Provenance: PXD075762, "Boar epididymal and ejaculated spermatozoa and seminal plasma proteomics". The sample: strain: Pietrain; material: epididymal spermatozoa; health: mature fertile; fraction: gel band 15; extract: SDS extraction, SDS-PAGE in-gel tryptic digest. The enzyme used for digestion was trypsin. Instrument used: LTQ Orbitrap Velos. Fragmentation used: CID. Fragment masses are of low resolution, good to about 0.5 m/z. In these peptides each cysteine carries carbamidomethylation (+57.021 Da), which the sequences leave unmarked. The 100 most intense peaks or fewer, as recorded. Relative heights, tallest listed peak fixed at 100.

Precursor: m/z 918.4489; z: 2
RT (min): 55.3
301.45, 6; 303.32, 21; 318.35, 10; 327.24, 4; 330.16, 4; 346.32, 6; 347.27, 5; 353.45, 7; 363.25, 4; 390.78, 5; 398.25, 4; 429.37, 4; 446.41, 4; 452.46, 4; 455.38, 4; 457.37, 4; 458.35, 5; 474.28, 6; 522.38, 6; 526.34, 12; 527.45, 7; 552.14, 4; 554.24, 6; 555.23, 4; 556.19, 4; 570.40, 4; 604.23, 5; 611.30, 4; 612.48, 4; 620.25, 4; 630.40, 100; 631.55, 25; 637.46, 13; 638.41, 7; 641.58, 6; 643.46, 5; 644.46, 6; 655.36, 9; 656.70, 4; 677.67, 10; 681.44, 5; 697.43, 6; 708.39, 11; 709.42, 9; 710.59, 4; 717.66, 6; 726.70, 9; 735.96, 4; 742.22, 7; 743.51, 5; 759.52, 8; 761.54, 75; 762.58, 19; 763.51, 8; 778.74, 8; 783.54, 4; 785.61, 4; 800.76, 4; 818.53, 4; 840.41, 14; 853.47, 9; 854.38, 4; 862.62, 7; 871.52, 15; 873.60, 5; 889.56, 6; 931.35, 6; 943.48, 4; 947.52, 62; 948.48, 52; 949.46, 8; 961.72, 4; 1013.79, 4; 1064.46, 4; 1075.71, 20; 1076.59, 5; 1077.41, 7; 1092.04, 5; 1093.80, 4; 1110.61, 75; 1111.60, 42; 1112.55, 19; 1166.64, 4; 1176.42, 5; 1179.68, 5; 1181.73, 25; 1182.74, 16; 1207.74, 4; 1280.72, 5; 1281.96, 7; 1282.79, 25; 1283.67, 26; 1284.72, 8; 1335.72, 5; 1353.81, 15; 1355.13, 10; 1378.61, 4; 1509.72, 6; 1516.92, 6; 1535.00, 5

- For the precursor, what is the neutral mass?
  1834.883 Da, which is the difference m/z − 1.00728 multiplied by 2.

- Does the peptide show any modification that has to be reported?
  No, there is none to report.

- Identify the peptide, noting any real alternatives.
  1. GVYYATAYWMPTEKR: probable, 90%

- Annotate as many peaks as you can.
  303.32  y2
455.38  a4
526.34  a5
612.48  y5-H2O
630.40  y5
631.55  y5+i
637.46  b6-H2O
655.36  b6
677.67  y11(2+)
708.39  b7-H2O
743.51  y6-H2O
761.54  y6
762.58  y6+i
840.41  y13(2+)
871.52  b8-H2O
889.56  b8
947.52  y7
1075.71  b9
1076.59  b9+i
1110.61  y8
1111.60  y8+i
1181.73  y9
1182.74  y9+i
1282.79  y10
1335.72  y11-H2O
1353.81  y11
1516.92  y12